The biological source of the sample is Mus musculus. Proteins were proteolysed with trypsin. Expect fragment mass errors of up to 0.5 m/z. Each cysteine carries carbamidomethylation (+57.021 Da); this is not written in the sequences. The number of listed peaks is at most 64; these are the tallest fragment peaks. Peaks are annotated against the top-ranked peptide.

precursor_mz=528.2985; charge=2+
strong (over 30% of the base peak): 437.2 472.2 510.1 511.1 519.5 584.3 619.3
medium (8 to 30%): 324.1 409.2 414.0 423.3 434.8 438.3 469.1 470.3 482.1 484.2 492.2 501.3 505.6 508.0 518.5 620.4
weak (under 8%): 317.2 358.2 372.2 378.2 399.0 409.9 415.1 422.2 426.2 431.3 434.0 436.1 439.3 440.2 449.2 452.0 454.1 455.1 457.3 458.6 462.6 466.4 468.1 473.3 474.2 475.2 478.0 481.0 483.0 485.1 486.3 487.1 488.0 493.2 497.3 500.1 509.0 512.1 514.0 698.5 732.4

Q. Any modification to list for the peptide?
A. Yes, it bears cyclisation to pyroglutamate on the N-terminus.

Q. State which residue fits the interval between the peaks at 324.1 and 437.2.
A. Spacing 113.1 -> leucine or isoleucine (L/I), residue mass 113.1.

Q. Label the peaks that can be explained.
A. y3 358.2 | y4 472.2 | y5 619.3 | y6 732.4 | y7^2 423.3 | b3 324.1 | b4 437.2 | b5 584.3 | precursor-H2O^2 519.5 | b4 isotope 438.3 | y4 isotope 473.3 | y5 isotope 620.4

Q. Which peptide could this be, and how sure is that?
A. [-17.0265]-QVLLFNNPK (prob. 95%)

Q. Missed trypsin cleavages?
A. None.

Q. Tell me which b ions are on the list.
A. b3, b4 and b5.

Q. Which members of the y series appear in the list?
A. y3, y4, y5, y6 and y7.

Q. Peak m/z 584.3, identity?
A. Peak m/z 584.3 -> b5: the first 5 residues (QVLLF), charge 1+.